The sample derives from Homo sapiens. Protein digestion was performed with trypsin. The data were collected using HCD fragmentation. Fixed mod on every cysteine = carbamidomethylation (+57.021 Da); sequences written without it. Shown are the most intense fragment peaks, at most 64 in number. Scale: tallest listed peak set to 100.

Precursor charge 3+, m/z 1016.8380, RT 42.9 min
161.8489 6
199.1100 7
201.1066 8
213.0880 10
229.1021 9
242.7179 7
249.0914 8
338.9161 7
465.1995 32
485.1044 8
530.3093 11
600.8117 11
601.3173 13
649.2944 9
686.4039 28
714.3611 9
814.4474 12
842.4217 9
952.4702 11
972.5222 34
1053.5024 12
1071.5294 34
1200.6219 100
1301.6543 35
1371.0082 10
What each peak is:
199.1100,internal TP
201.1066,internal PM-CO
229.1021,internal PM
530.3093,y(5)
600.8117,y(12) 2+
601.3173,y(12) 2+ 13C
649.2944,b(11)-H2O 2+
686.4039,y(7)
714.3611,b(6)
814.4474,y(8)
842.4217,b(7)
952.4702,b(8)-H2O
972.5222,y(10)
1053.5024,b(9)-H2O
1071.5294,b(9)
1200.6219,y(12)
1301.6543,y(13)
Assignment: FSHQTLQQTPM[+15.9949]ISTMTPMSAQGVQAGVR
Confidence: toss-up, 60%
Other possibilities: FSHQTLQQTPMISTM[+15.9949]TPMSAQGVQAGVR, long shot, 30%
Same sequence; the site is what is uncertain.
Source protein: Mediator of RNA polymerase II transcription subunit 12 (MED12, Q93074)
Position in protein: 2016-2043
Organism: Homo sapiens
Observed mass: 3047.492 Da